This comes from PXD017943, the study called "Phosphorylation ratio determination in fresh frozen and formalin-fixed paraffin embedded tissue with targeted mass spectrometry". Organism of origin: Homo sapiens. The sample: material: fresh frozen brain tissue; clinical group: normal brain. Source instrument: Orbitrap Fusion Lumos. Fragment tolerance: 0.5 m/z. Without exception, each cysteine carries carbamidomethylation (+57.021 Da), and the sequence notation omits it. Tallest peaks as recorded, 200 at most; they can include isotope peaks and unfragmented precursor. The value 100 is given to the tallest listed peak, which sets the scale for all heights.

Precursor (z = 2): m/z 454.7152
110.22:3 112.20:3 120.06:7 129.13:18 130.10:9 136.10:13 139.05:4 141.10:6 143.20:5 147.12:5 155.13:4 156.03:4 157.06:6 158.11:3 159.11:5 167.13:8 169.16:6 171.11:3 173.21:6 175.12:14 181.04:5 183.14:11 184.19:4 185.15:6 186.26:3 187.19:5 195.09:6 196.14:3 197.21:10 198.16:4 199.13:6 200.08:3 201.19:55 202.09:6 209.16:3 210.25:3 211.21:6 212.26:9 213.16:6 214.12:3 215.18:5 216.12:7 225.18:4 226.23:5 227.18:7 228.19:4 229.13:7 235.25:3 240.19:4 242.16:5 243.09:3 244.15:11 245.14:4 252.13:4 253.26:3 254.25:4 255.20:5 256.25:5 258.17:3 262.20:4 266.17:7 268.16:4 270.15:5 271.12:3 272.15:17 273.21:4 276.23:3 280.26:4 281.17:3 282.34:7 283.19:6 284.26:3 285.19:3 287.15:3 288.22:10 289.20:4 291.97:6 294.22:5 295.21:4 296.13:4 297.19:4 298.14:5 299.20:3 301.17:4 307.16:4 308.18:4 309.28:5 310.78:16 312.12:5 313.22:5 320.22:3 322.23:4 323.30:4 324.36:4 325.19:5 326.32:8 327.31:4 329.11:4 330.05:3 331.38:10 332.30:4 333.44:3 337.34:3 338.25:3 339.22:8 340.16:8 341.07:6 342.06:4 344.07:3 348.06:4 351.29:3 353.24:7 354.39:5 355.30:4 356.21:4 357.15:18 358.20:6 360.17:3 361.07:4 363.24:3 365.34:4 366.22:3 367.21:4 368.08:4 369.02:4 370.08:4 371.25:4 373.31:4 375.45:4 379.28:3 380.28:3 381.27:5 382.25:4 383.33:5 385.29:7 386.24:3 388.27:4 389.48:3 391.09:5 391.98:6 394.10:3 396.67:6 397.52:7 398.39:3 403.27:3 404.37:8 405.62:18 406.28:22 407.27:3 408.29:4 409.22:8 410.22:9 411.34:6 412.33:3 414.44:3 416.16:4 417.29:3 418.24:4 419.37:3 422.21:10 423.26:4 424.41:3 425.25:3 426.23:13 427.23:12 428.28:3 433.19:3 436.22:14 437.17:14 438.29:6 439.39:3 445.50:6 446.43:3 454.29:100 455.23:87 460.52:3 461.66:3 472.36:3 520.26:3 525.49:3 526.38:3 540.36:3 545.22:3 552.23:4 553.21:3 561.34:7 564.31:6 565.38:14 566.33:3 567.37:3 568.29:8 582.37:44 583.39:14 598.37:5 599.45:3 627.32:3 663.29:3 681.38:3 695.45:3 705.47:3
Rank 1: EVPQS(+79.97)IR, probability 75%; alternatively DIQS(+79.97)LPR, probability 15%
Neutral mass: 907.416 Da
Identified fragments (top candidate): 175.12: y1 | 201.19: a2 | 229.13: b2 | 288.22: y2 | 298.14: a3 | 357.15: y3-H3PO4 | 358.20: y3-H3PO4 iso1 | 405.62: parent-H3PO4²⁺ | 436.22: b4-H2O | 437.17: b4-NH3 or y3-H2O | 582.37: y5-H3PO4